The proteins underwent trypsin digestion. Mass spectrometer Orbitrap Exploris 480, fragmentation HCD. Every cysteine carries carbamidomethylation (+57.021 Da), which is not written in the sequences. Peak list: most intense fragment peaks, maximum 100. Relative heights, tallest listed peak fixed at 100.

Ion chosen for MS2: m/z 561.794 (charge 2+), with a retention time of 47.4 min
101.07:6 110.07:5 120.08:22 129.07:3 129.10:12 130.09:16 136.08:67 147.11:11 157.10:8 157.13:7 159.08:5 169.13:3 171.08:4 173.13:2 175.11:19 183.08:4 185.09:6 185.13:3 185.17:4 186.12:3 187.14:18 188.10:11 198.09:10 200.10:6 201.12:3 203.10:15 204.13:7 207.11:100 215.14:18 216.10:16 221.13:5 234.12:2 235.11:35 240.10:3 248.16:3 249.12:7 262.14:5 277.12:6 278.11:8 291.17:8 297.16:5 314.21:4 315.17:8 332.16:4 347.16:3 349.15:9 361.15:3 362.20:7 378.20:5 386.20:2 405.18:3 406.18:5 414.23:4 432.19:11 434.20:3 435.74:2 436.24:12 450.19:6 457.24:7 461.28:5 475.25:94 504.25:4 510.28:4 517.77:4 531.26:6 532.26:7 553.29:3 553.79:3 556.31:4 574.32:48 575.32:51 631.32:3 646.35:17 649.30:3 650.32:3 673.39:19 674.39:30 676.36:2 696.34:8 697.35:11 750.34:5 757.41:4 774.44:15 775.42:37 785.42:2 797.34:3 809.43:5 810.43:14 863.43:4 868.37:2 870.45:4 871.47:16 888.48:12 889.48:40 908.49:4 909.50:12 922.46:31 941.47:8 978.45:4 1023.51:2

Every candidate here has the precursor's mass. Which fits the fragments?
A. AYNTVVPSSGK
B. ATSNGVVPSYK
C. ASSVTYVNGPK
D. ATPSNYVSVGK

A, which is AYNTVVPSSGK. b and y ions with a match: 12 for A, 1 for B, 2 for C and 2 for D.

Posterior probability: 99%
Fragment annotation: 147.11 is y1 | 204.13 is y2 | 291.17 is y3 | 378.20 is y4 | 475.25 is y5 | 574.32 is y6 | 673.39 is y7 | 774.44 is y8 | 888.48 is y9 | 235.11 is b2 | 349.15 is b3 | 450.19 is b4 | 129.10 is y1-H2O | 130.09 is y1-NH3 | 186.12 is y2-H2O | 457.24 is y5-H2O | 556.31 is y6-H2O | 757.41 is y8-NH3 | 435.74 is y9-H2O++ | 432.19 is b4-H2O | 531.26 is b5-H2O | 207.11 is a2 | 157.10 is int PS-CO | 173.13 is int TV-CO | 185.09 is int PS | 188.10 is int NT-CO | 198.09 is int NT-H2O | 201.12 is int TV | 216.10 is int NT | 278.11 is int YN | 297.16 is int NTV-H2O | 315.17 is int NTV | 414.23 is int NTVV | 136.08 is Y immonium
Likely co-fragmented peptide: TIVIGEPTHR/2 at m/z 561.82, with 215.14 is b2 | 314.21 is b3 | 510.28 is y4 | 696.34 is y6 | 809.43 is y7 | 908.49 is y8